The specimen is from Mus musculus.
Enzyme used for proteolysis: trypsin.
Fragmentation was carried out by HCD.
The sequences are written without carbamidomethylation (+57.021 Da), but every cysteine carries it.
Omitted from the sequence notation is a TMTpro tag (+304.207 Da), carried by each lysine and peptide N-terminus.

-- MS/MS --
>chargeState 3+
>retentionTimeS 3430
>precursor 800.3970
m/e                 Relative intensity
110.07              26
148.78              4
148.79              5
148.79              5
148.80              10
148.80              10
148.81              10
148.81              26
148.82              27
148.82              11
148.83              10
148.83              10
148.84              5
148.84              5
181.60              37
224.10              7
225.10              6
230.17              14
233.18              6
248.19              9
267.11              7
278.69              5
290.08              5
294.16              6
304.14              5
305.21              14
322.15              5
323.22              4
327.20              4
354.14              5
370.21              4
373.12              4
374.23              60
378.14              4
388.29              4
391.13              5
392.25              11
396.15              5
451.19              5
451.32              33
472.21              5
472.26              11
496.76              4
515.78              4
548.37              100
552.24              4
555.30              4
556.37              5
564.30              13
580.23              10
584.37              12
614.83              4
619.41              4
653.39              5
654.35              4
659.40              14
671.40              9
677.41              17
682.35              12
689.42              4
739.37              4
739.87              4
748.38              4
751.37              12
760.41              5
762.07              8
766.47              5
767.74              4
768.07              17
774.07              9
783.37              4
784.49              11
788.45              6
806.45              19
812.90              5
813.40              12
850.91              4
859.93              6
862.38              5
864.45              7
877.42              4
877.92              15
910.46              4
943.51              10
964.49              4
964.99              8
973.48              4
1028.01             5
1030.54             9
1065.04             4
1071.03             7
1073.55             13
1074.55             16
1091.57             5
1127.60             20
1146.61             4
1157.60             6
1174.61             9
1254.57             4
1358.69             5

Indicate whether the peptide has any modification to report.
Yes. Mods: phosphorylation on S1.

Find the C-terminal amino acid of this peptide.
Lysine (K).

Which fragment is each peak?
| m/z | ion |
|---|---|
| 110.07 | H immonium |
| 225.10 | int SH |
| 267.11 | int HE |
| 290.08 | int CE |
| 304.14 | int PSH-H2O |
| 305.21 | tag ion |
| 322.15 | int PSH |
| 354.14 | int SHE |
| 373.12 | int CET-H2O |
| 378.14 | int HEE-H2O |
| 391.13 | int CET |
| 396.15 | int HEE |
| 451.19 | int PSHE |
| 451.32 | y1 |
| 472.21 | b1 |
| 472.26 | y5²⁺ |
| 515.78 | y6²⁺ |
| 548.37 | y2 |
| 555.30 | y7-H2O²⁺ |
| 564.30 | y7²⁺ |
| 580.23 | int PSHEE |
| 584.37 | b3-H3PO4 |
| 614.83 | y8²⁺ |
| 654.35 | a3 |
| 659.40 | y3-H2O |
| 671.40 | b4-H3PO4 |
| 677.41 | y3 |
| 682.35 | b3 |
| 748.38 | b11-H3PO4²⁺ |
| 751.37 | b4-H2O |
| 767.74 | parent-H3PO4³⁺ |
| 784.49 | b5-H3PO4 |
| 788.45 | y4-H2O |
| 806.45 | y4 |
| 812.90 | b12-H3PO4²⁺ |
| 850.91 | y12-NH3²⁺ |
| 864.45 | b5-H2O |
| 877.42 | b13-H3PO4²⁺ |
| 943.51 | y5 |
| 964.49 | y14²⁺ |
| 964.99 | y14²⁺+i |
| 1030.54 | y6 |
| 1073.55 | b7-H3PO4 |
| 1074.55 | b7-H3PO4+i |
| 1127.60 | y7 |
| 1174.61 | b8-H3PO4 |
| 1254.57 | b8-H2O |
| 1358.69 | b10-H3PO4 |

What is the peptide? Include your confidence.
S(ph)PISLCETPSHEEPK
Confidence: confident, 99%

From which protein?
Palladin (Palld, Q9ET54), residues 71 to 85.